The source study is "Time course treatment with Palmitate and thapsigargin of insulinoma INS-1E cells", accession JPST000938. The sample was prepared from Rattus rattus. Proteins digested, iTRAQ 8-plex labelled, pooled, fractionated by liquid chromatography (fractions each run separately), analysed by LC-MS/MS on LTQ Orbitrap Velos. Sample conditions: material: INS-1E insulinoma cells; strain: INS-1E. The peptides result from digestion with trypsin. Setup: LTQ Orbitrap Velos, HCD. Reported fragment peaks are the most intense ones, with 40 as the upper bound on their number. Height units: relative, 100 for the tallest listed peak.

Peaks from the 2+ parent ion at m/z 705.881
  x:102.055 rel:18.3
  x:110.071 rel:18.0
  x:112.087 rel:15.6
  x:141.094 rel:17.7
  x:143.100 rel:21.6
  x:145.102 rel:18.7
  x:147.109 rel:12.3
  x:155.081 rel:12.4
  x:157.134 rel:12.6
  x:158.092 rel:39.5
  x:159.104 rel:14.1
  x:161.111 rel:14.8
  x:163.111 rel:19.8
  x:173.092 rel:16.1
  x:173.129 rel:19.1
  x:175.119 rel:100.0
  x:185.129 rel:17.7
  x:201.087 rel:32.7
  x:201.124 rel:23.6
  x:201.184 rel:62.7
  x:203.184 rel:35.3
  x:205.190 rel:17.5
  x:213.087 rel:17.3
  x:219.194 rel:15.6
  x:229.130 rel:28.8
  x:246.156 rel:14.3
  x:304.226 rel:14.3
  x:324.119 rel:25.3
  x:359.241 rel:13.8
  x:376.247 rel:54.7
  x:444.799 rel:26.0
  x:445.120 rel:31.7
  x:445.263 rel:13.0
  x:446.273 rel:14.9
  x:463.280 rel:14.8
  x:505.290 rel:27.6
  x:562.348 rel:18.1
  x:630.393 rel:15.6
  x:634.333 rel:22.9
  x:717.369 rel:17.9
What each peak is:
102.055 → immonium E
112.087 → immonium R-NH3
158.092 → y1-NH3
175.119 → y1
229.130 → y2-NH3
246.156 → y2
359.241 → y3
376.247 → b1
446.273 → y4
505.290 → b2
630.393 → y6
634.333 → b3
717.369 → b4-CH4SO
Candidates, best first: {"[iTRAQ8plex]-AEEM[Oxidation]ALSLAR": "near certain"}
Molecular formula: C52[13C]7H103N16[15N]O20S; Calculated monoisotopic mass: 1409.7491 Da; Intensity explained: 41%; Cleavages seen: 8 of 9; Measured neutral mass: 1409.747 Da; Order not fixed by the main ion series: A5-L6